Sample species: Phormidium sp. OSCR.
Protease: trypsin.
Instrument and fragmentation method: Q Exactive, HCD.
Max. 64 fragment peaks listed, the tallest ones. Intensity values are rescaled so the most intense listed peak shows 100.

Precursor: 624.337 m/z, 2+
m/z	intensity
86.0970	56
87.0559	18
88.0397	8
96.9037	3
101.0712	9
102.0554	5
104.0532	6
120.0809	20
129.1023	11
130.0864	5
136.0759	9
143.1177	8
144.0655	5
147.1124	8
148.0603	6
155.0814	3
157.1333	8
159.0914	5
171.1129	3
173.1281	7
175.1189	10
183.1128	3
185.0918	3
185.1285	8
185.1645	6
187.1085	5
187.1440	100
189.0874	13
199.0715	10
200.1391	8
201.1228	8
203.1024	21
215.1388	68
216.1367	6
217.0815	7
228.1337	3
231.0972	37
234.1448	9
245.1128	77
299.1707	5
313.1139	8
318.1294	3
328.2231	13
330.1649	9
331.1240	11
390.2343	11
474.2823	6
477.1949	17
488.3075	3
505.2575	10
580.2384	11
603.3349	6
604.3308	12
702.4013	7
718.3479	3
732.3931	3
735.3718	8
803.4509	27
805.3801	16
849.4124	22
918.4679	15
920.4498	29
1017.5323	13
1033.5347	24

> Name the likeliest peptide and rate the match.
1) TLLANMVDGVSK, 0.99

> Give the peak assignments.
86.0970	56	immonium L/I
87.0559	18	immonium N
88.0397	8	immonium D
96.9037	3	?
101.0712	9	?
102.0554	5	?
104.0532	6	immonium M
120.0809	20	?
129.1023	11	y1-H2O
130.0864	5	y1-NH3
136.0759	9	?
143.1177	8	?
144.0655	5	?
147.1124	8	y1
148.0603	6	?
155.0814	3	?
157.1333	8	internal-LA-CO
159.0914	5	?
171.1129	3	?
173.1281	7	?
175.1189	10	?
183.1128	3	?
185.0918	3	?
185.1285	8	internal-LA
185.1645	6	?
187.1085	5	internal-VS
187.1440	100	a2
189.0874	13	?
199.0715	10	?
200.1391	8	?
201.1228	8	?
203.1024	21	?
215.1388	68	b2
216.1367	6	y2-H2O
217.0815	7	?
228.1337	3	?
231.0972	37	?
234.1448	9	y2
245.1128	77	?
299.1707	5	internal-LAN
313.1139	8	?
318.1294	3	?
328.2231	13	b3
330.1649	9	?
331.1240	11	?
390.2343	11	y4
474.2823	6	?
477.1949	17	?
488.3075	3	?
505.2575	10	y5
580.2384	11	?
603.3349	6	?
604.3308	12	y6
702.4013	7	?
718.3479	3	y7-NH3
732.3931	3	?
735.3718	8	y7
803.4509	27	?
805.3801	16	?
849.4124	22	y8
918.4679	15	?
920.4498	29	y9
1017.5323	13	?
1033.5347	24	y10

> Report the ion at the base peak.
m/z: 187.1440 | Ion: a2 | Description: the first 2 residues (TL), charge 1+, minus CO

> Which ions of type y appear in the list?
y1, y2, y4, y5, y6, y7, y8, y9 and y10.